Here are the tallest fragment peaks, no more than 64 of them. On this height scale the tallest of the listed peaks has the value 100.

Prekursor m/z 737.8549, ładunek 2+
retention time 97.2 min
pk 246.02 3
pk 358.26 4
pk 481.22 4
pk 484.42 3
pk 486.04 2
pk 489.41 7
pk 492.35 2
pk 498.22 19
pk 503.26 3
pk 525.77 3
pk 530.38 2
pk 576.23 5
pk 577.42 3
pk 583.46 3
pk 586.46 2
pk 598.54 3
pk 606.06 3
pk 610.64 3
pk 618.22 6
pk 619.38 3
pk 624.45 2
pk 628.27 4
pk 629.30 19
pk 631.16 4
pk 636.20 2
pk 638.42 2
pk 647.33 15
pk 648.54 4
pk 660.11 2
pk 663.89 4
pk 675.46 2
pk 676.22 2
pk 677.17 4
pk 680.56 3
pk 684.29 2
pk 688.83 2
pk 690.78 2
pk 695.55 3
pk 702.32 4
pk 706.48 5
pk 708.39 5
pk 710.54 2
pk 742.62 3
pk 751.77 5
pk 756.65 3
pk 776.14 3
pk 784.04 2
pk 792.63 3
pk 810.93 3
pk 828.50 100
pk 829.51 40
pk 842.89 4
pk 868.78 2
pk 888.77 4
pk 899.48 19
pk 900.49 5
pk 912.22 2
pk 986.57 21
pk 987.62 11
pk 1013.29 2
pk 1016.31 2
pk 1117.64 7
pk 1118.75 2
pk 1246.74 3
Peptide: DLEMSAPLDWAAR
Certainty: 99%
Modified residues: none | Elemental formula: C64H99N17O21S | Theoretical neutral mass: 1473.6922 Da | Precursor error: +2.1 ppm | Matched intensity: 60% | Order not shown by the fragments: D1-L2, P7-D9, W10-R13
Fragment ions:
pk 246.02 3 <unassigned>
pk 358.26 4 <b3>
pk 481.22 4 <unassigned>
pk 484.42 3 <unassigned>
pk 486.04 2 <unassigned>
pk 489.41 7 <unassigned>
pk 492.35 2 <unassigned>
pk 498.22 19 <unassigned>
pk 503.26 3 <y4>
pk 525.77 3 <unassigned>
pk 530.38 2 <unassigned>
pk 576.23 5 <b5>
pk 577.42 3 <unassigned>
pk 583.46 3 <unassigned>
pk 586.46 2 <unassigned>
pk 598.54 3 <unassigned>
pk 606.06 3 <unassigned>
pk 610.64 3 <unassigned>
pk 618.22 6 <unassigned>
pk 619.38 3 <unassigned>
pk 624.45 2 <unassigned>
pk 628.27 4 <unassigned>
pk 629.30 19 <b6-H2O>
pk 631.16 4 <unassigned>
pk 636.20 2 <unassigned>
pk 638.42 2 <unassigned>
pk 647.33 15 <b6>
pk 648.54 4 <unassigned>
pk 660.11 2 <unassigned>
pk 663.89 4 <unassigned>
pk 675.46 2 <unassigned>
pk 676.22 2 <unassigned>
pk 677.17 4 <unassigned>
pk 680.56 3 <unassigned>
pk 684.29 2 <unassigned>
pk 688.83 2 <unassigned>
pk 690.78 2 <unassigned>
pk 695.55 3 <unassigned>
pk 702.32 4 <unassigned>
pk 706.48 5 <unassigned>
pk 708.39 5 <unassigned>
pk 710.54 2 <unassigned>
pk 742.62 3 <unassigned>
pk 751.77 5 <unassigned>
pk 756.65 3 <unassigned>
pk 776.14 3 <unassigned>
pk 784.04 2 <unassigned>
pk 792.63 3 <unassigned>
pk 810.93 3 <unassigned>
pk 828.50 100 <y7>
pk 829.51 40 <y7 iso1>
pk 842.89 4 <unassigned>
pk 868.78 2 <unassigned>
pk 888.77 4 <unassigned>
pk 899.48 19 <y8>
pk 900.49 5 <y8 iso1>
pk 912.22 2 <unassigned>
pk 986.57 21 <y9>
pk 987.62 11 <y9 iso1>
pk 1013.29 2 <unassigned>
pk 1016.31 2 <unassigned>
pk 1117.64 7 <y10>
pk 1118.75 2 <y10 iso1>
pk 1246.74 3 <y11>

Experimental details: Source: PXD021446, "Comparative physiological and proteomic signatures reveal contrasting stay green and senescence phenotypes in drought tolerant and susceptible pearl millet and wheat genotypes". Species listed for the study: Triticum aestivum and [Pennisetum] glaucum subsp. monodii. Comparative physiological and proteomic study of drought stress responses in drought-tolerant and susceptible genotypes of pearl millet (843-22B, ICTP8203) and wheat (White Fife, TRI 5630). Roots, leaves and seeds were collected from well-watered control and drought-stressed plants with four biological replicates per condition to define stay-green and senescence proteome signatures. Sample conditions: extract: total protein, SDS-PAGE pre-fractionated, in-gel tryptic digest. Proteolysis: trypsin. Fragmentation by CID; spectra measured on LTQ Orbitrap Elite. Expect fragment mass errors of up to 0.5 m/z.